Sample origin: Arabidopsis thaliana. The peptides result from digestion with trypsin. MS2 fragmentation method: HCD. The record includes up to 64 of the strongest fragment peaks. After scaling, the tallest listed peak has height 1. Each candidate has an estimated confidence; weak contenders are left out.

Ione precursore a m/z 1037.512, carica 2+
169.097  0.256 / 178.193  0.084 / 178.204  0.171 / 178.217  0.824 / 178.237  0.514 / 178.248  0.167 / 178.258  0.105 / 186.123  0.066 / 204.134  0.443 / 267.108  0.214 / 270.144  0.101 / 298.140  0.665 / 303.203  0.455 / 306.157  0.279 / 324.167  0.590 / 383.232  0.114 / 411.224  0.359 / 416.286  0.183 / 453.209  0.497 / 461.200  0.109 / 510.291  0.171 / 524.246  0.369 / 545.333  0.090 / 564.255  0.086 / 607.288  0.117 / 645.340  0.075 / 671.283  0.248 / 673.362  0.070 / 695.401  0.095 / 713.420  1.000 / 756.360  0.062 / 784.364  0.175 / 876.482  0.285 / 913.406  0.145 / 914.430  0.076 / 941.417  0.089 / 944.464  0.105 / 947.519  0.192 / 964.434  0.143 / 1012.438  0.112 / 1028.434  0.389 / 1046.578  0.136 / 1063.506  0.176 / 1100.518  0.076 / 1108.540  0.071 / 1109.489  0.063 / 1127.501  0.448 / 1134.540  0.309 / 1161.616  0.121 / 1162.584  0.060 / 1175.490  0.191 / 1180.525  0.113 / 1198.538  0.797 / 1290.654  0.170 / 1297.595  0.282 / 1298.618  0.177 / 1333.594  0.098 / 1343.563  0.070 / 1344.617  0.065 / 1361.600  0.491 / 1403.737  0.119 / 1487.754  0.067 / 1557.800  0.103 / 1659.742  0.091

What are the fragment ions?
ion	m/z
y2	204.13
y3	303.20
y4	416.29
y5	545.33
y7	713.42
y8	876.48
y9	947.52
y10	1046.58
y11	1161.62
y12	1290.65
y13	1403.74
y17 2+	944.46
b3	324.17
b4	453.21
b5	524.25
b6	671.28
b7	784.36
b8	913.41
b9	1028.43
b10	1127.50
b10 2+	564.26
b11	1198.54
b12	1361.60
y2-H2O	186.12
y7-H2O	695.40
b2-H2O	169.10
b3-H2O	306.16
b9-CH4SO	964.43
b10-CH4SO	1063.51
b10-H2O	1109.49
b11-CH4SO	1134.54
b11-H2O	1180.53
internal HE	267.11
internal PAE	298.14
internal PAEI	411.22
internal YPAE	461.20
internal PAEIV	510.29

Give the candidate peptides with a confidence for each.
SVHEAM(ox)LEDVAYPAEIVGK
Reliability: confident

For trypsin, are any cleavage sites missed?
No site was missed.

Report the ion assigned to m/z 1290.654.
The ion at m/z 1290.654 is y12, corresponding to the last 12 residues (EDVAYPAEIVGK), charge 1+.